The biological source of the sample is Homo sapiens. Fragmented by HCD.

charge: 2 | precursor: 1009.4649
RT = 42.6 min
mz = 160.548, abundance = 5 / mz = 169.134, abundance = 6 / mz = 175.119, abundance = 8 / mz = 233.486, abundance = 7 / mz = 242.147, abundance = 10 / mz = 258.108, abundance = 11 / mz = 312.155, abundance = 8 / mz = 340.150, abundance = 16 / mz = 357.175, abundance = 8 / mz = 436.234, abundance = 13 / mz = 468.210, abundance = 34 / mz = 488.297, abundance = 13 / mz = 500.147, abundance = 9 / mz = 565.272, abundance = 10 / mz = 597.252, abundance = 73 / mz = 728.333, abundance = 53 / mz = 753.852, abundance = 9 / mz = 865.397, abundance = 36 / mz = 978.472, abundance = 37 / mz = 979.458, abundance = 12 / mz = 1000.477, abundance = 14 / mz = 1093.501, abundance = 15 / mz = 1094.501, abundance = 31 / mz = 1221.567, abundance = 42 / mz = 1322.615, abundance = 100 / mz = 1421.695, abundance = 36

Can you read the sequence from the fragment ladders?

Converting the precursor at m/z 1009.4649 (2+) to neutral mass gives 2016.915 Da.

Starting from water plus a proton (19.018), the y series reads from the C-terminus:
y1 175.119: +156.101 = R
y3 436.234: +261.115 = maybe F + N; order not shown
y4 565.272: +129.038 = E
y5 728.333: +163.061 = Y
y6 865.397: +137.064 = H
y7 978.472: +113.075 = L/I
y8 1093.501: +115.029 = D
y9 1221.567: +128.066 = Q
y10 1322.615: +101.048 = T
y11 1421.695: +99.080 = V
The last y ion falls 596.23 short of MH+, which corresponds to a gap of unknown composition

Stepping through the b ions from the N-terminus, beginning from a proton (1.007):
b ion 340.150: +339.143 = a gap of unknown composition
b ion 468.210: +128.060 = Q
b ion 597.252: +129.042 = E

Putting the steps together: {339.143}QEVTQDLHYE{261.115}R. This is not a full sequence. Any L could be I.

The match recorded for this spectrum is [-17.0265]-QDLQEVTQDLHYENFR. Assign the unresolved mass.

Gap 339.143 -> [-17.0265]-QDL (339.143)
Gap 261.115 -> NF (261.111)
Calculated mass 2016.918 Da; observed 2016.915 Da.

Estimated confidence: almost certain
Interpreted peaks: 175.119 y1, 436.234 y3, 565.272 y4, 728.333 y5, 865.397 y6, 978.472 y7, 1093.501 y8, 1221.567 y9, 1322.615 y10, 1421.695 y11, 340.150 b3, 468.210 b4, 597.252 b5, 312.155 a3, 1000.477 prec-H2O++, 258.108 internal QE, 357.175 internal DLQ